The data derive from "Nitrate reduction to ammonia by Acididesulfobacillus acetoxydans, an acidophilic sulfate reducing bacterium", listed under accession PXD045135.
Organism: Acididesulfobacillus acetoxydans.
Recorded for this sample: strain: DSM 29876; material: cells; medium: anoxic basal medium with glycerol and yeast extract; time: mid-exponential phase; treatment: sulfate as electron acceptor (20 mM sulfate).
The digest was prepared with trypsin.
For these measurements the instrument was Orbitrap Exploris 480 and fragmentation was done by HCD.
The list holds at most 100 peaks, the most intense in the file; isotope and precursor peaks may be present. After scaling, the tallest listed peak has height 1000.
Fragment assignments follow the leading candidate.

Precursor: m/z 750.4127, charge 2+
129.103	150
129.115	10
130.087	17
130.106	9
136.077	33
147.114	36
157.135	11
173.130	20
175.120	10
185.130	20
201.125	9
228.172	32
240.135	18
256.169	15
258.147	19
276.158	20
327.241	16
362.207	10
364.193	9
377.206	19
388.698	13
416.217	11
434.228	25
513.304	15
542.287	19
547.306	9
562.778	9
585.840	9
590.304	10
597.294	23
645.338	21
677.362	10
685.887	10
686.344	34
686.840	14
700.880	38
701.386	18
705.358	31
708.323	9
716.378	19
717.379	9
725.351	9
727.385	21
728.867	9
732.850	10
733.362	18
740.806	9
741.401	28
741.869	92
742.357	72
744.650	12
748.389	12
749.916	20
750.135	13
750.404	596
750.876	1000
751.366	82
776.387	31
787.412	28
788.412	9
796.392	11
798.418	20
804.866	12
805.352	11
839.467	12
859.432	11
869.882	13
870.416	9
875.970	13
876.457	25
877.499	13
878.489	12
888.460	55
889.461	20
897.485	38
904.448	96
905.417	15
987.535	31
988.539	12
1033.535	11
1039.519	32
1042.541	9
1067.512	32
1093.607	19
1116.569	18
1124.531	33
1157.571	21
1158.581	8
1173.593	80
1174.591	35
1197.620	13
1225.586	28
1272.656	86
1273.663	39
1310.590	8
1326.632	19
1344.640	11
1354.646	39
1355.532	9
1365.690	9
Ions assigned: imm R = 129.115, y1 = 175.120, b2 = 228.172, internal AAL = 256.169, b3 = 327.241, b5 = 513.304, y6 = 645.338, y14(2+) = 700.880, y14(2+)+i = 701.386, y7 = 716.378, y7+i = 717.379, precursor-H2O(2+) = 741.401, y8 = 787.412, y8+i = 788.412, y9 = 888.460, y9+i = 889.461, y10 = 987.535, y10+i = 988.539, y11 = 1116.569, y12 = 1173.593, y12+i = 1174.591, y13 = 1272.656, y13+i = 1273.663
Call: VKVGEVTAALNGEGR 99%
Modifications: none; Molecular formula: C63H110N20O22; Monoisotopic mass: 1498.8104 Da; Precursor mass error: +0.3 ppm; Explained intensity: 17%; Neutral mass: 1498.811 Da
Further peaks fit a co-eluting peptide: RGAAWYAQYGTEK/2 at m/z 750.87, with y1 = 147.114, y2 = 276.158, y3 = 377.206, y4 = 434.228, b5 = 542.287, y5 = 597.294, y6 = 725.351, b7 = 776.387, y7 = 796.392, b8 = 904.448, b9 = 1067.512, b10 = 1124.531, b11 = 1225.586, y12 = 1344.640